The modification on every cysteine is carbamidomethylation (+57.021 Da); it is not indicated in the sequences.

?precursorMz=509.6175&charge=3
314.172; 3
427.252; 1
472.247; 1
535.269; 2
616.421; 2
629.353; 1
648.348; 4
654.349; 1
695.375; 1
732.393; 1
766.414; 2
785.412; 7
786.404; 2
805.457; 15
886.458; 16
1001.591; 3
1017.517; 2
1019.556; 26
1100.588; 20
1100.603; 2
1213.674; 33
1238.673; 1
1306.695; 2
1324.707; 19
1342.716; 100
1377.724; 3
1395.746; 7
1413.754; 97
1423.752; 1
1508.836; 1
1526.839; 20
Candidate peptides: {"LAELK[hydroxyisobutyryl]THICVTR": "90%"}
Modifications: hydroxyisobutyrylation on K5 | Chemical formula: C66H115N19O20S | Precursor error: +1.3 ppm | Backbone bonds with an ion: 8 of 11 | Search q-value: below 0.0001 | Protein match: Long-chain specific acyl-CoA dehydrogenase, mitochondrial (Acadl, P51174) | Location: 334-345 | Species: Mus musculus
Peaks accounted for:
314.172; 3 = b3
427.252; 1 = b4
472.247; 1 = unassigned
535.269; 2 = y4
616.421; 2 = unassigned
629.353; 1 = unassigned
648.348; 4 = y5
654.349; 1 = unassigned
695.375; 1 = unassigned
732.393; 1 = unassigned
766.414; 2 = unassigned
785.412; 7 = y6
786.404; 2 = unassigned
805.457; 15 = unassigned
886.458; 16 = y7
1001.591; 3 = unassigned
1017.517; 2 = unassigned
1019.556; 26 = unassigned
1100.588; 20 = y8
1100.603; 2 = unassigned
1213.674; 33 = y9
1238.673; 1 = unassigned
1306.695; 2 = unassigned
1324.707; 19 = y10-H2O
1342.716; 100 = y10
1377.724; 3 = unassigned
1395.746; 7 = y11-H2O
1413.754; 97 = y11
1423.752; 1 = unassigned
1508.836; 1 = unassigned
1526.839; 20 = prec

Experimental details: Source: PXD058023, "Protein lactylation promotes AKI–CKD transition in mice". Biological source: Mus musculus. The sample: material: kidney. Digestion enzyme: trypsin. Measured on timsTOF Pro. The peak lists were processed by MaxQuant, which moves fragments of known charge to their 1+ m/z.